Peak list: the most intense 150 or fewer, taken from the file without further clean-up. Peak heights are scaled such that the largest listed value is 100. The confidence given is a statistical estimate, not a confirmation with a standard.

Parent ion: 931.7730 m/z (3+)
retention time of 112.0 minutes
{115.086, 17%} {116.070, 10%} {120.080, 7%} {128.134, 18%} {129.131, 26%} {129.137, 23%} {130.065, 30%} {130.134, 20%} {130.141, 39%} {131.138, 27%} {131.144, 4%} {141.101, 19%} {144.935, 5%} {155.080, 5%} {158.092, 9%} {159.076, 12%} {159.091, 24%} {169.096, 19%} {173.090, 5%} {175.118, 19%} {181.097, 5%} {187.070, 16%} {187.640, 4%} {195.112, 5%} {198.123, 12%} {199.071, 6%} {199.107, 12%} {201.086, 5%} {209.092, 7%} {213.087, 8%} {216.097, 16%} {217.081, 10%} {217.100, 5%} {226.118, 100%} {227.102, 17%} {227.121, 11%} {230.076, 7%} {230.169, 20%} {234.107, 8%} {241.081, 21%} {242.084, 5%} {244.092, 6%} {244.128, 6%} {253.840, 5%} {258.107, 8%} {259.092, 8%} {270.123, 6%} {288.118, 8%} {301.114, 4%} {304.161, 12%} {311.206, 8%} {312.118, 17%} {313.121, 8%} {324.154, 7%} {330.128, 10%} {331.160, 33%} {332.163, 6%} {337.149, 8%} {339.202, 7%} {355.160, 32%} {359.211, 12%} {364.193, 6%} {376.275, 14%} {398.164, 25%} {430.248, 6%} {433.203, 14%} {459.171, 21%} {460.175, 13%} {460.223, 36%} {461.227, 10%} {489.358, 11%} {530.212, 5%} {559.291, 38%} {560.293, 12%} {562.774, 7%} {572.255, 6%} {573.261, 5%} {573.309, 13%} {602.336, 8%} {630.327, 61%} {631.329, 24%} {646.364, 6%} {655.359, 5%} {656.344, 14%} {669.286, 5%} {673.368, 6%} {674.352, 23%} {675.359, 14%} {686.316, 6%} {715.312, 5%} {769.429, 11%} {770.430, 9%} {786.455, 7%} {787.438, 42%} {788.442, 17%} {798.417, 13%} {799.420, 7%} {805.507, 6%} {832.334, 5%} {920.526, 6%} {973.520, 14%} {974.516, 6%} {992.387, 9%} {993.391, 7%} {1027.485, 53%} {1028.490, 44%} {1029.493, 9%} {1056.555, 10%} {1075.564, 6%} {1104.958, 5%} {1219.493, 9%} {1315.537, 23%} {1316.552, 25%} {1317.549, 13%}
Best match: [+229.1629]-EAEAPAGGDPAGLLPPEWEEDEER
Match confidence: strong, 90%
Mods: a TMT 6/10/11-plex tag on the N-terminus | Formula: C118[13C]4H182N29[15N]O45 | Mass error: -0.3 ppm | Intensity explained: 46% | Backbone bonds with an ion: 11 of 23 | Organism: Homo sapiens
Peak annotations:
internal PAG 226.118
b4 630.327
b9 1027.485
b9+i 1028.490
reporter ion 130.141
b3 559.291
reporter ion 131.138
reporter ion 129.131
internal PAGGD 398.164
b4+i 631.329
imm W 159.091
y10 1315.537
reporter ion 129.137
reporter ion 130.134
intact tag 230.169
y1 175.118
reporter ion 128.134
y3 433.203
b6 798.417
y2 304.161
b3+i 560.293
b1 359.211
internal PAG+i 227.121
y1-NH3 158.092
b9+2i 1029.493
y7 992.387
a4 602.336
b6+i 799.420
y7+i 993.391
internal PAGL 339.202
internal GGD 230.076
internal PPE 324.154
b2 430.248
internal AGGD 301.114
reporter ion 131.144

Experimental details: The biological source of the sample is Homo sapiens. Sample conditions: strain: KKU-213; material: biliary tract cancer cells; extract: whole proteome. Digest: trypsin. MS instrument: Q Exactive.